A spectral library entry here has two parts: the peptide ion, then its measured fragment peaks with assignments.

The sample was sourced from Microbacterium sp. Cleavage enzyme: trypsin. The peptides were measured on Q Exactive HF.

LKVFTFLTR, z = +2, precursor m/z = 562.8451
84.0452: 1.7; 84.0813: 14.9 [imm. K-NH3]; 86.0969: 26.0 [imm. L/I]; 101.0714: 1.2; 102.0556: 4.3
110.0717: 5.1; 112.0873: 1.2 [imm. R-NH3]; 120.0809: 10.9 [imm. F]; 129.1024: 100.0; 136.0763: 1.7
143.1176: 1.6; 147.1130: 1.0; 175.1191: 12.0 [y1]; 182.1290: 1.2; 183.1497: 1.4
197.1653: 2.9; 200.1391: 1.5; 215.1391: 5.1 [internal LT]; 217.1344: 1.5; 219.1487: 1.1 [internal VF-CO]
223.1555: 1.6; 225.1606: 2.9 [b2-NH3]; 242.1861: 14.4 [b2]; 243.1342: 1.0; 247.1429: 1.0 [internal VF]
256.1659: 8.2; 302.5251: 1.9; 323.2460: 3.4 [b3-H2O]; 341.2537: 7.1 [b3]; 369.1069: 1.0
371.2385: 1.0 [y3-H2O]; 403.2375: 1.0; 456.3193: 2.9; 536.3190: 3.2 [y4]; 637.3689: 10.1 [y5]
638.4005: 5.8; 735.4589: 5.1; 784.4351: 30.7 [y6]; 882.5189: 1.1; 883.5043: 46.0 [y7]
1011.5878: 1.1
Probability: 99%